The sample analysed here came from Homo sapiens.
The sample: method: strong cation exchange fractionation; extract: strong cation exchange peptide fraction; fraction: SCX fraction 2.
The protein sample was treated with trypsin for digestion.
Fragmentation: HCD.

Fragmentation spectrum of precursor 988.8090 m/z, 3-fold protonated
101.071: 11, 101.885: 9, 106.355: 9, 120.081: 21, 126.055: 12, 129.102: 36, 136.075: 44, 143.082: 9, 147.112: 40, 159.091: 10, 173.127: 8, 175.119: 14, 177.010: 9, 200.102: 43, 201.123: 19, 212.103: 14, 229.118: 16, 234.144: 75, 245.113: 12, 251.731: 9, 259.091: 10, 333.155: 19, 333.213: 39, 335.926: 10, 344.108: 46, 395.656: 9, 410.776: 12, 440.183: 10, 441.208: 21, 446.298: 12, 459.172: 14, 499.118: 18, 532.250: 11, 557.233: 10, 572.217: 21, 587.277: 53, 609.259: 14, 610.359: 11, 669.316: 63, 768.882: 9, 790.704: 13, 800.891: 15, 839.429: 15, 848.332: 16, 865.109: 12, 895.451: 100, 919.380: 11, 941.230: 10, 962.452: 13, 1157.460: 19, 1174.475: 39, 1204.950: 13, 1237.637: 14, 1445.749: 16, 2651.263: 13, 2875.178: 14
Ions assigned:
147.112  y1 +K
234.144  y2 +S
333.213  y3 +V
446.298  y4 +L
895.451  y8
229.118  b2 +DL
1174.475  b11
129.102  y1-H2O
1157.460  b11-NH3
201.123  a2
441.208  int. PNTQ
669.316  int. PNTQLD
101.071  imm Q
136.075  imm Y
Top hit: DLSNGSEEDNLPNTQLDLLGNDYLVSK picked at isotope +1
Estimated confidence: good, 85%
PTMs: none
Molecular formula: C125H199N33O50
Explained intensity: 46%
Protein's organism: Homo sapiens
Residues the ladder does not order: D1-L2, S3-L11, P12-L19, G20-Y23